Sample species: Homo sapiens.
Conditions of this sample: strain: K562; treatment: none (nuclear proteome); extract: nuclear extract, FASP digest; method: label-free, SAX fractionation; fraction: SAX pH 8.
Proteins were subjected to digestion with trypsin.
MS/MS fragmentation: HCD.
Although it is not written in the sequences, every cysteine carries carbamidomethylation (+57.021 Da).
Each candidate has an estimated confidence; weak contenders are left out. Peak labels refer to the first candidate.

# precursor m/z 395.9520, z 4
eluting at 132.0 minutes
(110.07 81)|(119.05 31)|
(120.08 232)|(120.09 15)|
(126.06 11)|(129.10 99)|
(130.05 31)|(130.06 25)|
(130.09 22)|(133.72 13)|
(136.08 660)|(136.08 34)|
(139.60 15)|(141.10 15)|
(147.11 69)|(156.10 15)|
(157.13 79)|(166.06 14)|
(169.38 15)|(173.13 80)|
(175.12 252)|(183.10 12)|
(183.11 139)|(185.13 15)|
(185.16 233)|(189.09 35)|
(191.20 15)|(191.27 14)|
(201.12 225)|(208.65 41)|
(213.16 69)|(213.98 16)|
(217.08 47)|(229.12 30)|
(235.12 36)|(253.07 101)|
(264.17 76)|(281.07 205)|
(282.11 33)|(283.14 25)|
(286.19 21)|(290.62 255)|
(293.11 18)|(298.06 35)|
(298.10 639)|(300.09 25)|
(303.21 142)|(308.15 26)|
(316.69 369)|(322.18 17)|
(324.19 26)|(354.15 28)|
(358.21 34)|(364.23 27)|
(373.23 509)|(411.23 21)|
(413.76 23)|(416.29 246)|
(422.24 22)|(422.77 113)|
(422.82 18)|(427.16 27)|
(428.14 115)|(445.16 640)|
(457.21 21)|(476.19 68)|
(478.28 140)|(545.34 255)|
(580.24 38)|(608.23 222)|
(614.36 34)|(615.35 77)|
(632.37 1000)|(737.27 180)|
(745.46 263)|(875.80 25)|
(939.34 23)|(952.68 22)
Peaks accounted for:
- 110.07: Imm-H
- 120.08: Imm-F
- 136.08: Imm-Y
- 173.13: int. LS-CO
- 175.12: y1
- 183.11: int. LS-H2O
- 185.16: int. VL-CO
- 189.09: int. SE-CO
- 201.12: int. LS
- 208.65: y3++
- 213.16: int. VL
- 217.08: int. SE
- 229.12: int. EV
- 264.17: y4-H2O++
- 286.19: y2-NH3
- 293.11: int. YE
- 298.10: b2
- 303.21: y2
- 316.69: y5++
- 364.23: y6-H2O++
- 373.23: y6++
- 413.76: y7-H2O++
- 416.29: y3
- 422.77: y7++
- 427.16: b3-H2O
- 445.16: b3
- 478.28: y8-H2O++
- 545.34: y4
- 580.24: a4
- 608.23: b4
- 614.36: y5-H2O
- 632.37: y5
- 737.27: b5
- 745.46: y6
Candidate: CHFYEVLSEIKR - near certain, 99%
Elemental formula: C71H109N19O20S
Precursor error: -1.8 ppm
Cleavages seen: 10 of 11
Protein's organism: Homo sapiens
Observed mass: 1579.779 Da